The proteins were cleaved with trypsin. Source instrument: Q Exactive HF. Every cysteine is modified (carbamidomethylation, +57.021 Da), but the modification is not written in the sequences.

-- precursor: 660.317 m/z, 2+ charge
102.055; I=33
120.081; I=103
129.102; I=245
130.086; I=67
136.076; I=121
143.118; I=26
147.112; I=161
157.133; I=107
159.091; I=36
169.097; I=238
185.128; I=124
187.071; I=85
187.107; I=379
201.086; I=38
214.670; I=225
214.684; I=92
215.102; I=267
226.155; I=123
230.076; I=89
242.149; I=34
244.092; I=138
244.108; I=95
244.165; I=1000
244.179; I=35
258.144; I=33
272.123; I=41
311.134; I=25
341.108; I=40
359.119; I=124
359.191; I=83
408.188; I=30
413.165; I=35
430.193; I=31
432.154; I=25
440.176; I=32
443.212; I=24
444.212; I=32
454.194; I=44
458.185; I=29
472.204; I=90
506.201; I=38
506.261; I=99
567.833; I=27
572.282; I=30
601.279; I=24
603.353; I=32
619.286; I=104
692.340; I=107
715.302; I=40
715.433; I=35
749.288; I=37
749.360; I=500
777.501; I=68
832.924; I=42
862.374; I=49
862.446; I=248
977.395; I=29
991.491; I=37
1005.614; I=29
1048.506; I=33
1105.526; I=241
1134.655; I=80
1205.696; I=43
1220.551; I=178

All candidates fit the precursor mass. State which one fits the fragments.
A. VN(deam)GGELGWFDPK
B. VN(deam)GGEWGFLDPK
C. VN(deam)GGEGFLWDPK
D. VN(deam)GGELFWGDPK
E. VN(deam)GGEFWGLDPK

Answer: A
Matched b and y fragment ions: 14 for A, 11 for B, 11 for C, 12 for D and 11 for E.

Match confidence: secure
Labelled peaks: 102.055 -> immonium E, 120.081 -> immonium F, 129.102 -> y1-H2O+, 130.086 -> y1-NH3+, 147.112 -> y1+, 159.091 -> immonium W, 187.071 -> internal-GE, 187.107 -> a2+, 215.102 -> b2+, 226.155 -> y2-H2O+, 230.076 -> internal-N(deam)GG, 244.092 -> internal-GGE, 244.108 -> internal-GW, 244.165 -> y2+, 272.123 -> b3+, 311.134 -> b4-H2O+, 359.119 -> internal-N(deam)GGE, 359.191 -> y3+, 430.193 -> a5+, 440.176 -> b5-H2O+, 458.185 -> b5+, 506.201 -> internal-GWFD, 506.261 -> y4+, 692.340 -> y5+, 749.360 -> y6+, 862.446 -> y7+, 991.491 -> y8+, 1048.506 -> y9+, 1105.526 -> y10+, 1220.551 -> y11+